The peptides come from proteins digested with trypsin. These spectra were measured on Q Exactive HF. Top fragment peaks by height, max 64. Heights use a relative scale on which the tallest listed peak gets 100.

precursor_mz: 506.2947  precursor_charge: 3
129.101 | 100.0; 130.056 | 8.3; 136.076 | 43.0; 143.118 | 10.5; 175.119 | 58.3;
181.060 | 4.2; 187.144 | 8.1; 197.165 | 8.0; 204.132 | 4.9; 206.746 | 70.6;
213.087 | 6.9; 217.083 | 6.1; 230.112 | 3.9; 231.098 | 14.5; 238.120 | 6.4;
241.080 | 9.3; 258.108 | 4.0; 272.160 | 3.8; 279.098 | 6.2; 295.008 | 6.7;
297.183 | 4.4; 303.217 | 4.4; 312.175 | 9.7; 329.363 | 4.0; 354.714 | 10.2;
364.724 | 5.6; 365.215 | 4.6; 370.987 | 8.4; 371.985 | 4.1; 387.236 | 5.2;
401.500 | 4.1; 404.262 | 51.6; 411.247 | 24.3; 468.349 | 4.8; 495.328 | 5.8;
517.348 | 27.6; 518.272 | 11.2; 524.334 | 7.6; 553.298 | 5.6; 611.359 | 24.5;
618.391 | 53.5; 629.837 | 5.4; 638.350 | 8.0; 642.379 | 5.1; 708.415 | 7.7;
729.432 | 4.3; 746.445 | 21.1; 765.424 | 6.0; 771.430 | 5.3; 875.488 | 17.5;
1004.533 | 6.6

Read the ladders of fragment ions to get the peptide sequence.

The neutral mass is 1515.862 Da for the 3+ precursor at m/z 506.2947.

y series from the C-terminal end, starting value H2O + H+ (19.018):
y1 175.119: +156.101 = R
y2 303.217: +128.098 = K
y3 404.262: +101.045 = T
y4 517.348: +113.086 = L/I
y5 618.391: +101.043 = T
y6 746.445: +128.054 = Q
y7 875.488: +129.043 = E
y8 1004.533: +129.045 = E
Gap from the last y ion to MH+: 512.34 = unidentified residues

With a proton (1.007) as the starting point, the b ladder from the N-terminus reads:
b? 642.379: +641.372 = unidentified residues
b? 771.430: +129.051 = E

So far the sequence reads [512.34 Da]EEQTLTKR, with masses in place of the unread parts. L = Leu or Ile.

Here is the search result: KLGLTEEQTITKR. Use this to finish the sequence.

512.34 = KLGLT (calculated 512.332)
Calculated mass 1515.862 Da; observed 1515.862 Da.

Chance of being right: 0.99
Peak labels:
mz,ion
175.119,y1
272.160,GLT internal
303.217,y2
364.724,y6-H2O++
365.215,y6-NH3++
387.236,y3-NH3
404.262,y3
495.328,b5-H2O
517.348,y4
553.298,y9++
618.391,y5
629.837,y11-NH3++
638.350,y11++
642.379,b6
729.432,y6-NH3
746.445,y6
771.430,b7
875.488,y7
1004.533,y8